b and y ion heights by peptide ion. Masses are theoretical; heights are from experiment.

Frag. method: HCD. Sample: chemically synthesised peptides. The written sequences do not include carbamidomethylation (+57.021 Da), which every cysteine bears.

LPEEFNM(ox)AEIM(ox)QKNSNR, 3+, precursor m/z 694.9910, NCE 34
175.119 : 25% <y(1)>
211.144 : 37% <b(2)>
289.162 : 11% <y(2)>
309.670 : 7% <y(5)++>
340.187 : 15% <b(3)>
376.194 : 38% <y(3)>
447.217 : 27% <y(7)++>
469.229 : 19% <b(4)>
490.237 : 100% <y(4)>
503.759 : 29% <y(8)++>
568.280 : 9% <y(9)++>
603.798 : 27% <y(10)++>
616.298 : 8% <b(5)>
618.332 : 69% <y(5)>
677.316 : 15% <y(11)++>
730.341 : 20% <b(6)>
734.338 : 21% <y(12)++>
746.390 : 76% <y(6)>
807.872 : 20% <y(13)++>
854.389 : 4% <b(14)++>
872.393 : 24% <y(14)++>
893.426 : 44% <y(7)>
936.914 : 18% <y(15)++>
948.413 : 8% <b(8)>
985.441 : 9% <y(16)++>
1006.510 : 27% <y(8)>
1077.456 : 14% <b(9)>
1135.552 : 18% <y(9)>
1190.540 : 4% <b(10)>
1206.590 : 20% <y(10)>

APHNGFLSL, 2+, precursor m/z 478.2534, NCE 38
110.071 : 35% <imm H>
132.102 : 100% <y(1)>
219.134 : 82% <y(2)>
306.156 : 15% <b(3)>
420.199 : 5% <b(4)>
477.220 : 9% <b(5)>
624.289 : 29% <b(6)>
737.373 : 8% <b(7)>

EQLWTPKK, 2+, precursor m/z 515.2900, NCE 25
147.113 : 18% <y(1)>
258.108 : 50% <b(2)>
275.208 : 9% <y(2)>
371.193 : 19% <b(3)>
372.261 : 60% <y(3)>
386.739 : 13% <y(6)++>
450.769 : 5% <y(7)++>
473.308 : 94% <y(4)>
557.272 : 3% <b(4)>
658.320 : 3% <b(5)>
659.388 : 84% <y(5)>
772.472 : 100% <y(6)>
883.467 : 4% <b(7)>

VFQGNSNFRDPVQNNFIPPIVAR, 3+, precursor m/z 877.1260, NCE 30
175.119 : 4% <y(1)>
247.144 : 7% <b(2)>
278.184 : 2% <y(5)++>
326.711 : 24% <y(6)++>
345.224 : 2% <y(3)>
375.203 : 6% <b(3)>
432.224 : 2% <b(4)>
546.267 : 2% <b(5)>
555.361 : 8% <y(5)>
652.414 : 100% <y(6)>
745.363 : 3% <b(13)++>
765.498 : 20% <y(7)>
802.384 : 5% <b(14)++>
859.406 : 4% <b(15)++>
868.484 : 3% <y(15)++>
912.567 : 11% <y(8)>
932.940 : 4% <b(16)++>
999.039 : 4% <y(17)++>
1026.609 : 6% <y(9)>
1042.555 : 5% <y(18)++>
1050.512 : 3% <b(9)>
1099.577 : 4% <y(19)++>
1128.088 : 14% <y(20)++>
1140.652 : 7% <y(10)>
1165.538 : 5% <b(10)>
1192.117 : 7% <y(21)++>
1192.611 : 10% <b(21)++>
1268.711 : 3% <y(11)>
1361.660 : 9% <b(12)>
1489.718 : 3% <b(13)>

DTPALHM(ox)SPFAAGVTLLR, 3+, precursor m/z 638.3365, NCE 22
175.119 : 3% <y(1)>
217.082 : 18% <b(2)>
288.203 : 4% <y(2)>
301.205 : 2% <y(5)++>
365.235 : 7% <y(7)++>
385.172 : 1% <b(4)>
400.753 : 5% <y(8)++>
401.287 : 8% <y(3)>
483.721 : 7% <b(9)++>
498.256 : 1% <b(5)>
502.335 : 38% <y(4)>
522.814 : 15% <y(10)++>
557.255 : 22% <b(10)++>
592.774 : 49% <b(11)++>
601.403 : 15% <y(5)>
628.292 : 43% <b(12)++>
635.315 : 1% <b(6)>
656.803 : 24% <b(13)++>
658.425 : 85% <y(6)>
706.337 : 11% <b(14)++>
708.377 : 4% <y(13)++>
729.462 : 44% <y(7)>
756.861 : 5% <b(15)++>
764.919 : 5% <y(14)++>
800.499 : 25% <y(8)>
848.964 : 100% <y(16)++>
869.382 : 11% <b(8)>
947.567 : 6% <y(9)>
1044.620 : 3% <y(10)>
1113.503 : 8% <b(10)>
1184.541 : 7% <b(11)>
1255.578 : 2% <b(12)>
1312.599 : 3% <b(13)>